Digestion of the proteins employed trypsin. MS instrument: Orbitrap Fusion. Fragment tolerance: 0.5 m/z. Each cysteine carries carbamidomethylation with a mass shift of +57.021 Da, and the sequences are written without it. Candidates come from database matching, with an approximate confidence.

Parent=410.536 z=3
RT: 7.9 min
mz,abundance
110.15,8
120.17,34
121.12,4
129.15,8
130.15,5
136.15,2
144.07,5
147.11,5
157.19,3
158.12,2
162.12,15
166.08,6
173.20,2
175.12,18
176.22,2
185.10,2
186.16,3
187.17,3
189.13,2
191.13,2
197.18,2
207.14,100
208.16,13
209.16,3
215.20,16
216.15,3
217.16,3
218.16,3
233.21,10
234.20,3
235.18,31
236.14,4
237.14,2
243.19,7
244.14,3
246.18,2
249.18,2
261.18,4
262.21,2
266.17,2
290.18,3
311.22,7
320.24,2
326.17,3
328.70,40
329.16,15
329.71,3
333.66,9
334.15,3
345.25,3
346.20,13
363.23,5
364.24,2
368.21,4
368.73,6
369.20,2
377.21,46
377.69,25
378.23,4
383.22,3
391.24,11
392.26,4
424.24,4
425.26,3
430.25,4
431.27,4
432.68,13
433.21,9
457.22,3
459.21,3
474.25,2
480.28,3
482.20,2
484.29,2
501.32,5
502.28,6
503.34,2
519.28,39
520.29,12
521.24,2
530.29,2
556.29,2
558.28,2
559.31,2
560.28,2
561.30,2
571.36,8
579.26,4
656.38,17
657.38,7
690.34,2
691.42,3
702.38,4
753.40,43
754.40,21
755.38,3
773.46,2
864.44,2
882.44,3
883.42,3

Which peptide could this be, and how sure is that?
SFIEPHQTDR (prob. 99%)

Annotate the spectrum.
- Imm-H, 110.15
- Imm-F, 120.17
- y1-H2O, 157.19
- y1, 175.12
- a2, 207.14
- b2-H2O, 217.16
- b2, 235.18
- y2, 290.18
- y5^2, 328.70
- y6^2, 377.21
- y3, 391.24
- y3+i, 392.26
- b4-H2O, 459.21
- y4-H2O, 501.32
- y4-NH3, 502.28
- y4-NH3+i, 503.34
- y4, 519.28
- y4+i, 520.29
- y5, 656.38
- y5+i, 657.38
- y6, 753.40
- y6+i, 754.40
- y7, 882.44

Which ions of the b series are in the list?
b2.